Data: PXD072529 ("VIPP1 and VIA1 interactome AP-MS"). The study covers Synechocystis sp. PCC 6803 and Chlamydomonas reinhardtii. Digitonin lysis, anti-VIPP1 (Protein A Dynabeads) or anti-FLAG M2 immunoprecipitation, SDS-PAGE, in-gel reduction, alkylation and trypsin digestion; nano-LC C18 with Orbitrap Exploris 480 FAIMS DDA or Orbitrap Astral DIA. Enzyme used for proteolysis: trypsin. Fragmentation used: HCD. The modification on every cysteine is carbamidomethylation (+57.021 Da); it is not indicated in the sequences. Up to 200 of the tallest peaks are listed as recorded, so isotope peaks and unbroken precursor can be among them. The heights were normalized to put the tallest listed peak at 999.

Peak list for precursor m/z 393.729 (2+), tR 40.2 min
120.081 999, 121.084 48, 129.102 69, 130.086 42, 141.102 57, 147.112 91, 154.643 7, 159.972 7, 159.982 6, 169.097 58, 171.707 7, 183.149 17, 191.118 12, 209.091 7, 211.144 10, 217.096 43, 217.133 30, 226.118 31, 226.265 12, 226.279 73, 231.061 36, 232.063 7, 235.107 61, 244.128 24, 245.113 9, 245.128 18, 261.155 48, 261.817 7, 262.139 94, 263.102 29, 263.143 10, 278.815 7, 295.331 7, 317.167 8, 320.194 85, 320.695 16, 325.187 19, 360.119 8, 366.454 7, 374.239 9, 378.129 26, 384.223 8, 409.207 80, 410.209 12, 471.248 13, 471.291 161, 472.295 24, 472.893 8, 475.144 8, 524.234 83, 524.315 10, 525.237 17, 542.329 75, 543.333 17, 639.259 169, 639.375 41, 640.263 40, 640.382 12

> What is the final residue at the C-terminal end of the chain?
K = lysine.

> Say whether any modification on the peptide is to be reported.
No, none to report.

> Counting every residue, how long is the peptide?
Residues: 7.

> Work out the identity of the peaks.
147.112 is y1 | 261.155 is y2 | 374.239 is y3 | 471.291 is y4 | 542.329 is y5 | 639.375 is y6 | 320.194 is y6++ | 245.128 is b2 | 129.102 is y1-H2O | 130.086 is y1-NH3 | 244.128 is y2-NH3 | 217.133 is a2 | 141.102 is PA-CO internal | 169.097 is PA internal | 183.149 is PI-CO internal | 211.144 is PI internal | 325.187 is PIN internal | 120.081 is imm(F) | 121.084 is imm(F) isotope | 320.695 is y6++ isotope | 472.295 is y4 isotope | 543.333 is y5 isotope | 640.382 is y6 isotope

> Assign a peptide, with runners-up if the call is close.
FPAPINK, 0.99

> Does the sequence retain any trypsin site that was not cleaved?
No missed sites.

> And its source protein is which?
Large ribosomal subunit protein uL1 (RPL10A, Q9SW75, Chlamydomonas reinhardtii), residues 132 to 138; it is shared, with other genes numbering 1.

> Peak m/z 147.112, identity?
The peak at m/z 147.112 is the ion y1, which here means the last residue (K), charge 1+.